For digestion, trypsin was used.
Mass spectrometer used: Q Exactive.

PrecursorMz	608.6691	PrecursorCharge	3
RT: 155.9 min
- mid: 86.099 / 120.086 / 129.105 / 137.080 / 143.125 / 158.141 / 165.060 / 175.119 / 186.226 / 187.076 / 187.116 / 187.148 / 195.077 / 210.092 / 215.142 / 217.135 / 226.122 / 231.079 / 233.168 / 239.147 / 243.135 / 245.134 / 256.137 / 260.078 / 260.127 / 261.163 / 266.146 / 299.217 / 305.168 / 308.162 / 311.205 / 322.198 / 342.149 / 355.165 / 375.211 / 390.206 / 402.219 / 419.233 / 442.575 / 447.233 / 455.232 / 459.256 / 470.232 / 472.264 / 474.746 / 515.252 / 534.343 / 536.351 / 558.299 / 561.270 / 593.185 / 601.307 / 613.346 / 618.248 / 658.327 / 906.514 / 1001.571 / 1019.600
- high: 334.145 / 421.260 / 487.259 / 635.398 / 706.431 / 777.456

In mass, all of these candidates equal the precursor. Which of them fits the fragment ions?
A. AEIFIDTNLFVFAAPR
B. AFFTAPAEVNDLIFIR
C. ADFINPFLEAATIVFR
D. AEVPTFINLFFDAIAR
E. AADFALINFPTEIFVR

Option C.

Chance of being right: 99%
Peaks accounted for:
ion	m/z
L/I immonium	86.099
y1	175.119
b2	187.076
int(TI-CO)	187.148
int(TI)	215.142
int(PF-CO)	217.135
int(FI-CO)	233.168
int(LE)	243.135
int(PF)	245.134
int(FI)	261.163
y2-NH3	305.168
y2	322.198
b3	334.145
int(FIN)	375.211
int(FLE)	390.206
a4	419.233
y3	421.260
b4	447.233
int(FINP)	472.264
int(PFLE)	487.259
y4	534.343
int(PFLEA)	558.299
b5	561.270
y5	635.398
b6	658.327
y6	706.431
y7	777.456
y8	906.514
y9-H2O	1001.571
y9	1019.600